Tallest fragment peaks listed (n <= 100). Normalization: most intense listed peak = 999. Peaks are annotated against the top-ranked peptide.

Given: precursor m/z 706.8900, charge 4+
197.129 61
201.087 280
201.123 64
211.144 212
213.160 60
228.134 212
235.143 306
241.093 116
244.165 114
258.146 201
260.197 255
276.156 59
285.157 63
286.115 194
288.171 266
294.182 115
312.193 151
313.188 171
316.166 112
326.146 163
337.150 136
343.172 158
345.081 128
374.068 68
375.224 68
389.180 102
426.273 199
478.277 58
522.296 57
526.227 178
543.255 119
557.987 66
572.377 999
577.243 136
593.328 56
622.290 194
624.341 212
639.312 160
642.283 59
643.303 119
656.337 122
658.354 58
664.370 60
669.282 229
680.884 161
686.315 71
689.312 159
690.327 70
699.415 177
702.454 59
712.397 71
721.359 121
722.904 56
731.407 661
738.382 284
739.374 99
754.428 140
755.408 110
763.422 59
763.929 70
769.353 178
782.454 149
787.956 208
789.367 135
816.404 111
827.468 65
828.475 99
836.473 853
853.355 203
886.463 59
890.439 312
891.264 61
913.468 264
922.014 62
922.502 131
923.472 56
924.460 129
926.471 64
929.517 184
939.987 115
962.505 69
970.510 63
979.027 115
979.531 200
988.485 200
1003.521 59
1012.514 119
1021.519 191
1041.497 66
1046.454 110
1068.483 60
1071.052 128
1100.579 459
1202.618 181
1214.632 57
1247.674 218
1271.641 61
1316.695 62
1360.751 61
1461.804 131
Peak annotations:
260.197	y2
572.377	y5
1247.674	y10
624.341	y10²⁺
1360.751	y11
680.884	y11²⁺
1461.804	y12
731.407	y12²⁺
787.956	y13²⁺
836.473	y14²⁺
557.987	y14³⁺
922.014	y16²⁺
979.027	y17²⁺
543.255	b5
656.337	b6
755.408	b7
827.468	y14-H2O²⁺
970.510	y17-NH3²⁺
526.227	b5-NH3
639.312	b6-NH3
738.382	b7-NH3
285.157	ING internal
286.115	NGN internal
294.182	PIT-H2O internal
312.193	PIT internal
313.188	PSK internal
426.273	PSKI internal
979.531	y17²⁺ iso1
Peptide: (carb)-AENGKLVINGNPITIFQERDPSKIK
Match confidence: very strong
Chemical formula: C124H206N36O39
Share of listed intensity explained: 40%
Bond coverage: 12 of 24
Neutral mass: 2823.531 Da

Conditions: The specimen is from Homo sapiens. Sample conditions: material: lung tissue; clinical group: lung squamous cell carcinoma tumor; method: label-free LC-MS/MS, Q Exactive, basic reversed-phase fractionation; fraction: bRPLC fraction 08. Digest: trypsin. The technique used to fragment the peptides was HCD.